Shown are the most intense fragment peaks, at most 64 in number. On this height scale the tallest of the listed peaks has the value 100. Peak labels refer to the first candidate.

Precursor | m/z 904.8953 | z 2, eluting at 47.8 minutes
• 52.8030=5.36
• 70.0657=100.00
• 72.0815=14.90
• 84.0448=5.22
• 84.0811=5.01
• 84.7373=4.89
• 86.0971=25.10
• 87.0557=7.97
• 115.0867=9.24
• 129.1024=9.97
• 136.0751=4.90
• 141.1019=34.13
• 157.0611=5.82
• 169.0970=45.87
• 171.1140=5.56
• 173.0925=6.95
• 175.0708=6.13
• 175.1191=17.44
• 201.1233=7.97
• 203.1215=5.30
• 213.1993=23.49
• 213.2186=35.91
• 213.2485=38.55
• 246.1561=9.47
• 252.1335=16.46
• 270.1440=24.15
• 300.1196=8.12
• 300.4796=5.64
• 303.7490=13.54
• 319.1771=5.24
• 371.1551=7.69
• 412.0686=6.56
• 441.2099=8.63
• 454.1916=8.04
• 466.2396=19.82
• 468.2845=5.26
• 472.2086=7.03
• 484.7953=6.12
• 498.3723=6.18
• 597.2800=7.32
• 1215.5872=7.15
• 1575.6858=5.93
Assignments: 175.1191 y1+ +R, 246.1561 y2+ +A, 466.2396 y4+ +GY, 597.2800 y5+ +M, 300.1196 b3+ +SDP, 371.1551 b4+ +A, 472.2086 b5+ +T, 454.1916 b5-H2O+, 175.0708 a2+, 252.1335 internal PAT-H2O, 270.1440 internal PAT, 441.2099 internal PATGN, 70.0657 immonium P, 87.0557 immonium N, 136.0751 immonium Y
Call: SDPATGNTGTYFMGYAR, probability 0.85; alternatively something else, probability 0.15
PTMs: none | Molecular formula: C78H113N21O27S | Theoretical neutral mass: 1807.7835 Da | Explained intensity: 42% | Residues the ladder does not order: S1-P3, G6-F12, G14-Y15

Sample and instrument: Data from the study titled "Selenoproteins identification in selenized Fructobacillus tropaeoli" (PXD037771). The origin of the sample is Fructobacillus tropaeoli. The study examines how the lactic acid bacterium Fructobacillus tropaeoli CRL 2034 makes selenoproteins. Cells were grown with 0 or 5 ppm selenium, and their cell-free extracts were separated by size-exclusion chromatography with selenium detection by ICP-MS. The main selenium peak was then digested and analysed by shotgun proteomics. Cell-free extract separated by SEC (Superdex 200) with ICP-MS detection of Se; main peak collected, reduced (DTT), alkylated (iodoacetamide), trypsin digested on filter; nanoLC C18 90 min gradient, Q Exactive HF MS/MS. Experimental condition: strain: CRL 2034; material: cell-free extract; medium: MRSf; time: 24 h growth; extract: size-exclusion chromatography selenium peak fraction, trypsin digest. Protease: trypsin. How were the spectra acquired? On Q Exactive HF, using HCD.